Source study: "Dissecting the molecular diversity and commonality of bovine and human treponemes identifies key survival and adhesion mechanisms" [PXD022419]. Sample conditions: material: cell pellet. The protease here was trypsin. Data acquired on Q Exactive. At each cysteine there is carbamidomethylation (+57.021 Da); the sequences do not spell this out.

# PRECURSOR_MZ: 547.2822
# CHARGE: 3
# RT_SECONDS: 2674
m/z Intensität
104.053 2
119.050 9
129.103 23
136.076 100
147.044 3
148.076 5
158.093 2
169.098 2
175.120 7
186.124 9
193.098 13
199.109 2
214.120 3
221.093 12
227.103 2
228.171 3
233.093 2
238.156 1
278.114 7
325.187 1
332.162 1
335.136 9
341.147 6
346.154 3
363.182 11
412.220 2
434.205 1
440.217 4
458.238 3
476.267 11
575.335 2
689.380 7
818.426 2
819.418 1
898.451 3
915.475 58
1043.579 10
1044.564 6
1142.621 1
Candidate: YGYNVKPENVIGMR 0.99
Mods: none; Bonds covered: 9 of 13; Precursor neutral mass: 1638.825 Da; Residues the ladder does not order: Y1-G2, Y3-V5, G12-M13
Assignments: 175.120 is y1, 363.182 is y3, 476.267 is y4, 575.335 is y5, 689.380 is y6, 818.426 is y7, 915.475 is y8, 458.238 is y8 2+, 1043.579 is y9, 221.093 is b2, 158.093 is y1-NH3, 346.154 is y3-NH3, 898.451 is y8-NH3, 193.098 is a2, 186.124 is internal NV-CO, 199.109 is internal PE-CO, 214.120 is internal NV, 227.103 is internal PE, 228.171 is internal VK, 278.114 is internal YN, 335.136 is internal GYN, 341.147 is internal PEN, 434.205 is internal GYNV, 440.217 is internal PENV, 104.053 is imm(M), 136.076 is imm(Y)